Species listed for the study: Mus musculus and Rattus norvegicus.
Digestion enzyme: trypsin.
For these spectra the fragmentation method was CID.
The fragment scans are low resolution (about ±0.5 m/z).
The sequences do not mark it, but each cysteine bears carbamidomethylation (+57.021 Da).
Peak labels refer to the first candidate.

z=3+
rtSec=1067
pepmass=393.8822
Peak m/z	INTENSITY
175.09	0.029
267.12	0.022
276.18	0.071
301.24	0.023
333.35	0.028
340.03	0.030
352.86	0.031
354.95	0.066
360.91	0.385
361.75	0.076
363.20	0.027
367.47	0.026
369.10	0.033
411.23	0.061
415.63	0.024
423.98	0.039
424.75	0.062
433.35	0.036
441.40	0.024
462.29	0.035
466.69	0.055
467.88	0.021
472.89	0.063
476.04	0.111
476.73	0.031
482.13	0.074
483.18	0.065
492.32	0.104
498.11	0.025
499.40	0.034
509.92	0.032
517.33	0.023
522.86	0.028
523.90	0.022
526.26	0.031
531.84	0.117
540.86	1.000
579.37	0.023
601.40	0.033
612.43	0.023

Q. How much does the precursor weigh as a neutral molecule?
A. It is 1178.625 Da, since (m/z − 1.00728) × 3 gives that value.

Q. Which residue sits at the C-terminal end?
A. Lysine, i.e. K.

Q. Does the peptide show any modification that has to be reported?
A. Negative.

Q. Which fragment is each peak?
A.
276.18 → y2 +EK
492.32 → y8 2+
540.86 → y9 2+ +P
360.91 → y9 3+
526.26 → b5
531.84 → y9-H2O 2+

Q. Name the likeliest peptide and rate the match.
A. VPEEALKHEK (95%)